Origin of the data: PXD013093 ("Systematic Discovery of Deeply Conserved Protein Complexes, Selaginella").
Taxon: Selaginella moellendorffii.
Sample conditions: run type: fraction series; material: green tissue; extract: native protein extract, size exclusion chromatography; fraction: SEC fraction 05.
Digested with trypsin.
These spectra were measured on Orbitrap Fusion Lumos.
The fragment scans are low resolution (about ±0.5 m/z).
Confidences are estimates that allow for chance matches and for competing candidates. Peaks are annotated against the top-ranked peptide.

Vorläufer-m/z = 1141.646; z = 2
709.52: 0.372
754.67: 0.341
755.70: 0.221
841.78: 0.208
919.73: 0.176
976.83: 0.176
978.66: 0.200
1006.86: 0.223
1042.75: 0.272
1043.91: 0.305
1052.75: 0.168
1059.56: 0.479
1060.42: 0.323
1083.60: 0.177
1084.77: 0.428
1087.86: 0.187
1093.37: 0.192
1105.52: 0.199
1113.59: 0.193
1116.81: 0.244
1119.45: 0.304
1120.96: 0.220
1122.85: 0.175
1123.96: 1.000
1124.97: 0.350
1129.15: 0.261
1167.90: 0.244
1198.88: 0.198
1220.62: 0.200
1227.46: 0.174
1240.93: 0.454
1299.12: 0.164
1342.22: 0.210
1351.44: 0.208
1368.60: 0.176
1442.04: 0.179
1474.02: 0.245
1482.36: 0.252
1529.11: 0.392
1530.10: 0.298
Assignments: {"y7": 754.67, "y8 +S": 841.78, "y10 +EN": 1084.77, "y12 +GV": 1240.93, "b9": 1042.75, "b11 +GV": 1198.88, "b13 +EN": 1442.04, "b14 +S": 1529.11, "b14 isotope": 1530.10}
Ranked matches: {"FAEVLQILQGVENSPGVLQLK": "90%"}
Elemental formula: C104H172N26O31
Calculated monoisotopic mass: 2281.2682 Da
Bonds covered: 4 of 20
From protein: Signal recognition particle subunit SRP72 (SELMODRAFT_166386, D8QYK3)
Location: 103-123